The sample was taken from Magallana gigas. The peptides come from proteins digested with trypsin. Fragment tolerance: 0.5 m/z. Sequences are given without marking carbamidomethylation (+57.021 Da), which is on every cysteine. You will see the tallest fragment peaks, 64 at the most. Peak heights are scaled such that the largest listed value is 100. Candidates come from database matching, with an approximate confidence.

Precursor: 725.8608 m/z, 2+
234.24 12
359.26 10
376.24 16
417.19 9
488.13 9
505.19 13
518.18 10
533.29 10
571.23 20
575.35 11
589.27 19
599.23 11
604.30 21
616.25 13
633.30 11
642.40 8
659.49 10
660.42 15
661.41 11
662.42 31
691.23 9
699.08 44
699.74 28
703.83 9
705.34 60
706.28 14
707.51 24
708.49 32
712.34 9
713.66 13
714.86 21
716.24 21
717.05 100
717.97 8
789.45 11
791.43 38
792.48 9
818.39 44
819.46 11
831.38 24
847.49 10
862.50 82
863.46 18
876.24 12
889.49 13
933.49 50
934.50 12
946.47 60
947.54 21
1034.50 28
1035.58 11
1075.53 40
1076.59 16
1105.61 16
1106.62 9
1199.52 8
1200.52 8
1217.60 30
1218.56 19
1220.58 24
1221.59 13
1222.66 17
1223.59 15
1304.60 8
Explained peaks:
234.24: y2
575.35: y5
662.42: y6
791.43: y7
862.50: y8
933.49: y9
1034.50: y10
1105.61: y11
1220.58: y12
417.19: b4
518.18: b5
589.27: b6
789.45: b8
876.24: b9
1217.60: b12
1304.60: b13
571.23: b6-H2O
642.40: b7-H2O
1199.52: b12-H2O
660.42: y13^2+ or b7
717.05: precursor-H2O^2+
792.48: y7 isotope
863.46: y8 isotope
934.50: y9 isotope
1035.58: y10 isotope
1106.62: y11 isotope
1218.56: b12 isotope
1221.59: y12 isotope
Best hit: MVDATAAESDLISK (99%)
Monoisotopic mass: 1449.7021 Da | Mass error: +3.4 ppm | Bond coverage: 10 of 13 | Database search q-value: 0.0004 | Precursor neutral mass: 1449.707 Da | Order not shown by the fragments: M1-V2, D10-I12